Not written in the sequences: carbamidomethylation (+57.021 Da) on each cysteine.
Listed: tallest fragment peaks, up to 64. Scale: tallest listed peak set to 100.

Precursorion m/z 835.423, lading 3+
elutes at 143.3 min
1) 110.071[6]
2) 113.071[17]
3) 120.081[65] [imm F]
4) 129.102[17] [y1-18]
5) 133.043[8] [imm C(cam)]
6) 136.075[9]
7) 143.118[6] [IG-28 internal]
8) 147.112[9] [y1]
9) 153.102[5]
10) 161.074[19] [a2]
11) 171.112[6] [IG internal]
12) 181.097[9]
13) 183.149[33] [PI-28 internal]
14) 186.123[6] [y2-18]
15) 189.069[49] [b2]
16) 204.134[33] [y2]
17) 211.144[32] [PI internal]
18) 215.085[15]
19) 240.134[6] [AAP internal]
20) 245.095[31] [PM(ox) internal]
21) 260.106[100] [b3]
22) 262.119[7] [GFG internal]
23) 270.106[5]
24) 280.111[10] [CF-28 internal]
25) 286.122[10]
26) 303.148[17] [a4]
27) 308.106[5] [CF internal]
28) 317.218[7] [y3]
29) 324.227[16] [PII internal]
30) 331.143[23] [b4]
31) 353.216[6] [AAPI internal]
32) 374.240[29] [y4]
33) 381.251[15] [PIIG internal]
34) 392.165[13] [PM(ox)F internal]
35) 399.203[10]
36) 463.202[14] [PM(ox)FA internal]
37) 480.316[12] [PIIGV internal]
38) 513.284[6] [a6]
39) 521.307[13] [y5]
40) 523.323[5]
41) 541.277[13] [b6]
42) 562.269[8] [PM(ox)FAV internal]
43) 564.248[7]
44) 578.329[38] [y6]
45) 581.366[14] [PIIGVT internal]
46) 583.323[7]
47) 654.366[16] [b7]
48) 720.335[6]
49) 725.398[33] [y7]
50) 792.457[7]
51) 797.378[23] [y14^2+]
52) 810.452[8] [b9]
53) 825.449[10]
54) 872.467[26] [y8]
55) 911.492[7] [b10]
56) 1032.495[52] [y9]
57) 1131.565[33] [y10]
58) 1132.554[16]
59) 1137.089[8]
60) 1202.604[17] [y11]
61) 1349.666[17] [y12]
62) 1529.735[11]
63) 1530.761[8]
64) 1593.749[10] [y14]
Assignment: GMAAPIIGVTPM(ox)FAVCFFGFGLGK, 99%
Mods: oxidation on M12 | Share of listed intensity explained: 84% | Backbone bonds with an ion: 19 of 23 | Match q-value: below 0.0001 | Protein: Mitochondrial carnitine/acylcarnitine carrier protein (Slc25a20, Q9Z2Z6) | Observed mass: 2503.247 Da

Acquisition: The sample derives from Mus musculus. Conditions of this sample: genotype: wild type; material: heart; extract: integral membrane fraction (carbonate-extracted); time: adult. Proteins were cut into peptides with trypsin.